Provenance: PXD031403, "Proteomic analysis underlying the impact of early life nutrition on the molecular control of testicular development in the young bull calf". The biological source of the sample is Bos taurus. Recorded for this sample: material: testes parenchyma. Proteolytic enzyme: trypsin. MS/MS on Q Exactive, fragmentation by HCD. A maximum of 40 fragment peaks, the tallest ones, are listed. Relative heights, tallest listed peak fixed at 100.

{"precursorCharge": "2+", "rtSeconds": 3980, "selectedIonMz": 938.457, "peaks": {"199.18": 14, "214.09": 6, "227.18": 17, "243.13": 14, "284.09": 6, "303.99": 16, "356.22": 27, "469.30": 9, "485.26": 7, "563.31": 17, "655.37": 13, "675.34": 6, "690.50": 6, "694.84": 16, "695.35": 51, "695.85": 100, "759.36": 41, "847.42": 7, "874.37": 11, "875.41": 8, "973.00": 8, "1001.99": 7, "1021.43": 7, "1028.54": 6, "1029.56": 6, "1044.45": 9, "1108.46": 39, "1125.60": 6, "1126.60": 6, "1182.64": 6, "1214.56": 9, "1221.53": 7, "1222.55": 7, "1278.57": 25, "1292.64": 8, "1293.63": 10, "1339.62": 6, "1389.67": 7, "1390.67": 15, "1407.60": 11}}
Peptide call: LLELEGISM(ox)DPSNENAK (firm)
Modifications: oxidation on M9
Elemental formula: C78H130N20O31S
Monoisotopic mass: 1874.8932 Da
Backbone bonds with an ion: 9 of 16
Observed mass: 1874.899 Da
What each peak is: y7 759.36, y8 874.37, y9 1021.43, y10 1108.46, y11 1221.53, y12 1278.57, y13 1407.60, b2 227.18, b3 356.22, b4 469.30, b6 655.37, y12-CH4SO 1214.56, a2 199.18, int. LELE 485.26